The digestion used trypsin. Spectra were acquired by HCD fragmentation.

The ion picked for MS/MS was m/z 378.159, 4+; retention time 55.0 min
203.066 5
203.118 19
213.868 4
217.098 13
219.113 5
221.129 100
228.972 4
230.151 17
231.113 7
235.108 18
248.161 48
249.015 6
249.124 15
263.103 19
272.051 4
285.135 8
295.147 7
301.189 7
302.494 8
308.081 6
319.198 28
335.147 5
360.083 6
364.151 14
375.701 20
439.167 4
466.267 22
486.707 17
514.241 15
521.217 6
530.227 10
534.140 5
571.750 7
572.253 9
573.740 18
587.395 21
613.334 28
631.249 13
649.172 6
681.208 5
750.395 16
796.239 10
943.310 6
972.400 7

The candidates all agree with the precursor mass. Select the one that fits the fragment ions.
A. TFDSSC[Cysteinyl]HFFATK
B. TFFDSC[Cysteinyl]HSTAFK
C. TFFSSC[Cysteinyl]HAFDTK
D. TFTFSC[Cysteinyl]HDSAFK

TFDSSC[Cysteinyl]HFFATK, listed as A. b and y ions matched: 13 for A, 3 for B, 3 for C and 2 for D.

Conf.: fairly high
What each peak is:
mz,ion
203.066,internal DS
219.113,internal FA
221.129,a2+
230.151,y2-H2O+
231.113,b2-H2O+
235.108,internal FD-CO
248.161,y2+
249.124,b2+
263.103,internal FD
285.135,internal HF
295.147,internal FF
301.189,y3-H2O+
319.198,y3+
364.151,b3+
375.701,y6++
466.267,y4+
486.707,y7++
521.217,y8-H2O++
530.227,y8++
534.140,internal SSC[Cysteinyl]H
573.740,y9++
613.334,y5+
631.249,y10++
750.395,y6+
972.400,y7+